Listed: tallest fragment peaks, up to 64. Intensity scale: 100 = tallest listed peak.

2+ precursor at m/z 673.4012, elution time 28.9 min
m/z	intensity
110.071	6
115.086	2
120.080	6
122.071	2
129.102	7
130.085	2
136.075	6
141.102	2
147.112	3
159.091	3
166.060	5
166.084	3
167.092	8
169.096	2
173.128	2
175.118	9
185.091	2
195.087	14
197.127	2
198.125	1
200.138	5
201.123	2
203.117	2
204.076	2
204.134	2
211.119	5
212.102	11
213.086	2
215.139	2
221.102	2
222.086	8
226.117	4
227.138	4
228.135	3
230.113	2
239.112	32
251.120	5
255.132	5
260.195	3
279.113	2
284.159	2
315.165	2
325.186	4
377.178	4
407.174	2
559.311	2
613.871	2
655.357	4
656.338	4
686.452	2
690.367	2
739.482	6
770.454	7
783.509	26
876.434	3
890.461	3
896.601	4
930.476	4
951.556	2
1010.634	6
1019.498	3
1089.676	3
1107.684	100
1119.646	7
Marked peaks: 175.118 is y1 +R; 686.452 is y6; 783.509 is y7 +P; 1010.634 is y9 +NL; 1107.684 is y10 +P; 239.112 is b2 +TH; 1089.676 is y10-H2O; 613.871 is y11-H2O++; 221.102 is b2-H2O; 211.119 is a2; 197.127 is int PV; 200.138 is int NL-CO; 212.102 is int PN; 228.135 is int NL; 284.159 is int PVS; 325.186 is int PNL; 110.071 is Imm-H
Match: THPNLPVSVILR - high, 99%
Mods: none | Theoretical neutral mass: 1344.7878 Da | Mass error: +0.1 ppm | Matched intensity: 57% | Backbone bonds with an ion: 5 of 11 | Observed mass: 1344.788 Da | Residues whose order the peaks leave open: T1-H2, N4-L5, V7-L11

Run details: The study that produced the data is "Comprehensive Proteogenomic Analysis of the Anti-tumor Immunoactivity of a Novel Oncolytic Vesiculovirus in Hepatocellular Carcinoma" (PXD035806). Origin (species): Mus musculus. Sample conditions: extract: FFPE tissue, SDS lysis, FASP trypsin digestion. The proteins underwent trypsin digestion. Instrument | Orbitrap Exploris 480.